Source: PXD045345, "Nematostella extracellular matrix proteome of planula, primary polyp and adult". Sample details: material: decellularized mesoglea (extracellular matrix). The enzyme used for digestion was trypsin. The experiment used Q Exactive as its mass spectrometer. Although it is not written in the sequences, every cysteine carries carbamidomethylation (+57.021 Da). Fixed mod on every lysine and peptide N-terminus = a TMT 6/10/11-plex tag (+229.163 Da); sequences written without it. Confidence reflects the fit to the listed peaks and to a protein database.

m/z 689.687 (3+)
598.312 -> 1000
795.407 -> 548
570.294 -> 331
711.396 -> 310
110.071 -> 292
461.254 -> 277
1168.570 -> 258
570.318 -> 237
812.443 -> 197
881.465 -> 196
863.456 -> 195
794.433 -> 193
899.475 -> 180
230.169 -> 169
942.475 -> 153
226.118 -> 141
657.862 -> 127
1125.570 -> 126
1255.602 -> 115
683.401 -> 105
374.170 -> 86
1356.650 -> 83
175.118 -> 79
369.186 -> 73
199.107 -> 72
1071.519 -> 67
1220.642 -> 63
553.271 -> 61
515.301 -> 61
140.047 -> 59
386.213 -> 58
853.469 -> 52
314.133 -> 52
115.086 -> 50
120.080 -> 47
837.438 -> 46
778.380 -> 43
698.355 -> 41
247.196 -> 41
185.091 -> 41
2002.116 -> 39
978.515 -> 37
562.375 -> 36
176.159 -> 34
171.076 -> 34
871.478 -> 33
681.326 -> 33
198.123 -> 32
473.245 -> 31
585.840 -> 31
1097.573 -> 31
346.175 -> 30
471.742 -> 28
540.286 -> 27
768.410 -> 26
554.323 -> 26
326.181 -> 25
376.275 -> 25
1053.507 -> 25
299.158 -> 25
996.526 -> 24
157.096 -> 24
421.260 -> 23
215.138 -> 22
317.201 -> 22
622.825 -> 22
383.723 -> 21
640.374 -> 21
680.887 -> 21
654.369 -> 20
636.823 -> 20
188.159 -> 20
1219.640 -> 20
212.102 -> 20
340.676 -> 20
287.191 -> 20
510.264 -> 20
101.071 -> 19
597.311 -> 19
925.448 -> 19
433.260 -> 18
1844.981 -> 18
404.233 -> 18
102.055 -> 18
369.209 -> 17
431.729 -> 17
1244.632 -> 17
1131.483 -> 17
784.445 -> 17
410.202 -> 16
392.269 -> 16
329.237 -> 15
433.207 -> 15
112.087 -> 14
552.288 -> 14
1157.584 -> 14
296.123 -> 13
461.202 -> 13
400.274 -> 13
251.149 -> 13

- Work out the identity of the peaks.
  175.118 y1, 386.213 y3, 473.245 y4, 570.294 y5, 698.355 y6, 795.407 y7, 942.475 y8, 471.742 y8^2, 1071.519 y9, 1168.570 y10, 1255.602 y11, 1356.650 y12, 317.201 b1, 404.233 b2, 461.254 b3, 598.312 b4, 711.396 b5, 812.443 b6, 899.475 b7, 996.526 b8, 1125.570 b9, 636.823 b10^2, 369.186 y3-NH3, 552.288 y5-H2O, 553.271 y5-NH3, 681.326 y6-NH3, 340.676 y6-H2O^2, 778.380 y7-NH3, 925.448 y8-NH3, 1053.507 y9-H2O, 794.433 b6-H2O, 881.465 b7-H2O, 978.515 b8-H2O, 433.260 a3, 570.318 a4, 683.401 a5, 784.445 a6, 871.478 a7, 1097.573 a9, 157.096 internal SP-CO, 185.091 internal SP, 198.123 internal PQ-CO, 212.102 internal PN, 215.138 internal LT, 226.118 internal PQ, 251.149 internal HL, 296.123 internal SPE-H2O, 314.133 internal SPE, 374.170 internal PEF, 410.202 internal PQPS, 461.202 internal SPEF, 101.071 imm Q, 102.055 imm E, 110.071 imm H, 112.087 imm R-NH3, 120.080 imm F, 230.169 cleaved tag

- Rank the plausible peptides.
  SSGHLTSPEFPQPSPNR
Probability correct: 0.99
Other possibilities: none

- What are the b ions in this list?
  b1, b2, b3, b4, b5, b6, b7, b8, b9 and b10.

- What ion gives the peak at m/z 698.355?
  The ion at m/z 698.355 is y6, corresponding to the last 6 residues (QPSPNR), charge 1+.

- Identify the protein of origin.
  ZP domain-containing protein (NEMVEDRAFT_v1g212811, A7SIJ8), residues 210 to 226.